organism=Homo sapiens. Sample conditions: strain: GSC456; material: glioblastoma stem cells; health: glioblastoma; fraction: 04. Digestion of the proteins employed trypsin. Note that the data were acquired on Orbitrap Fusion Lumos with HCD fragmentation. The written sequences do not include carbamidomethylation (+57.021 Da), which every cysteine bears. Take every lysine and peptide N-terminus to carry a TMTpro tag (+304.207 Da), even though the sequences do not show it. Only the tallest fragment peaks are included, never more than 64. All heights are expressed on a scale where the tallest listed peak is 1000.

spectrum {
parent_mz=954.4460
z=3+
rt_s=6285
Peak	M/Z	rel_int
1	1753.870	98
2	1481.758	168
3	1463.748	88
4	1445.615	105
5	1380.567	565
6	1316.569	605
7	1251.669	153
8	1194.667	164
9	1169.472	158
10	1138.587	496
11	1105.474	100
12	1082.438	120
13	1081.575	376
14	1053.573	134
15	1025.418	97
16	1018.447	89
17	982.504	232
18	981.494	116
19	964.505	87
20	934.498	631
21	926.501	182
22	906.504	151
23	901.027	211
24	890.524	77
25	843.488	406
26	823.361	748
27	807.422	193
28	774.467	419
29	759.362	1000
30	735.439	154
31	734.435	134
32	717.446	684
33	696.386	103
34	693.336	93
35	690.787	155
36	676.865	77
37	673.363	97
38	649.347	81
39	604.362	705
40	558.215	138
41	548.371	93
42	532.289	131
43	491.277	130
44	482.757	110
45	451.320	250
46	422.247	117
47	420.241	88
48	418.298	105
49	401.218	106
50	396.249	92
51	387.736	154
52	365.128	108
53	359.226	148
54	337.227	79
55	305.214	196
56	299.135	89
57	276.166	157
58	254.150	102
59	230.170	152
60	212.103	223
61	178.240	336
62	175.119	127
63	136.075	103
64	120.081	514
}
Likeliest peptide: GELLGCFGLTEPNSGSDPSSM(ox)ETR
Confidence in the match: 99%
Alternatives: none in contention
Molecular formula: C112[13C]7H190N30[15N]2O45S2
Calculated mass: 2860.3180 Da
Explained intensity: 67%
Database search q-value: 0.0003
Neutral mass: 2860.316 Da
Stretches of unproven order: G1-E2, T10-E11, P12-N13, S16-D17, P18-E22
Ion assignments: 175.119 is y1 +R; 276.166 is y2 +T; 823.361 is y7; 1025.418 is y9 +SD; 1082.438 is y10 +G; 1169.472 is y11 +S; 1380.567 is y13 +PN; 690.787 is y13²⁺; 491.277 is b2 +GE; 604.362 is b3 +L; 717.446 is b4 +L; 774.467 is b5 +G; 934.498 is b6 +C; 1081.575 is b7 +F; 1138.587 is b8 +G; 1251.669 is b9 +L; 1481.758 is b11 +TE; 759.362 is y7-CH4SO; 1018.447 is y10-CH4SO; 1105.474 is y11-CH4SO; 1316.569 is y13-CH4SO; 1445.615 is y14-CH4SO; 1463.748 is b11-H2O; 906.504 is a6; 1053.573 is a7; 212.103 is int PN; 299.135 is int PNS; 365.128 is int GCF; 558.215 is int PNSGSD; 120.081 is immonium F; 305.214 is intact tag